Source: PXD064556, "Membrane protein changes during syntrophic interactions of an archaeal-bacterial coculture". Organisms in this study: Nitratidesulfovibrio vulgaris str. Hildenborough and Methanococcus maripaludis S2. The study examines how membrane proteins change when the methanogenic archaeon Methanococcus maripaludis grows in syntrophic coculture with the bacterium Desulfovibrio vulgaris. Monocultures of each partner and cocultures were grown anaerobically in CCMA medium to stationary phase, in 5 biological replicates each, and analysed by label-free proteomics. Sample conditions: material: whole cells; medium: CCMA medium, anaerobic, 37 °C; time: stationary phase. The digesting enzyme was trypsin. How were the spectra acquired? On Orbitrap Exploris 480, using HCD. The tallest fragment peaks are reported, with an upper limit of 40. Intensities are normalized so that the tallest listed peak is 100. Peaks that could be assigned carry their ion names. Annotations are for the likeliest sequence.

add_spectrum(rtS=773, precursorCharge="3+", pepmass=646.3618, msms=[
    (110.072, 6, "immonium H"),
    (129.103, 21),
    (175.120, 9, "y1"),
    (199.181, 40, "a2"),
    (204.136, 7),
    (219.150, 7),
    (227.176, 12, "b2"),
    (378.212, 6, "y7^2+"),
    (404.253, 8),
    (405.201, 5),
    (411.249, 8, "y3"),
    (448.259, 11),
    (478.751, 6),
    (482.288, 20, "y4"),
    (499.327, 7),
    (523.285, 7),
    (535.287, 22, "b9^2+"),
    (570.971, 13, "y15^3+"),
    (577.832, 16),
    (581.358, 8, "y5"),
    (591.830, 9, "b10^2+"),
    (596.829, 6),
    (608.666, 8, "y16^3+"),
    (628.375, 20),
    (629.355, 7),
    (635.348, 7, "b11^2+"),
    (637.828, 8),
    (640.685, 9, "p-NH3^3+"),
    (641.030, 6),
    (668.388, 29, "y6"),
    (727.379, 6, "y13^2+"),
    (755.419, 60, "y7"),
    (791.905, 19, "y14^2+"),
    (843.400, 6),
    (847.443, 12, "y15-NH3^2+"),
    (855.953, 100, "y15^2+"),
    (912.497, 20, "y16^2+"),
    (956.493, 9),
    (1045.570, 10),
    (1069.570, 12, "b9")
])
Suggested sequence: IIKEREGENISSVAHVR, probability 99%
Elemental formula: C82H141N27O27; Monoisotopic mass: 1936.0490 Da; Mass error: +7.5 ppm; Matched intensity: 72%; Cleavages seen: 11 of 16; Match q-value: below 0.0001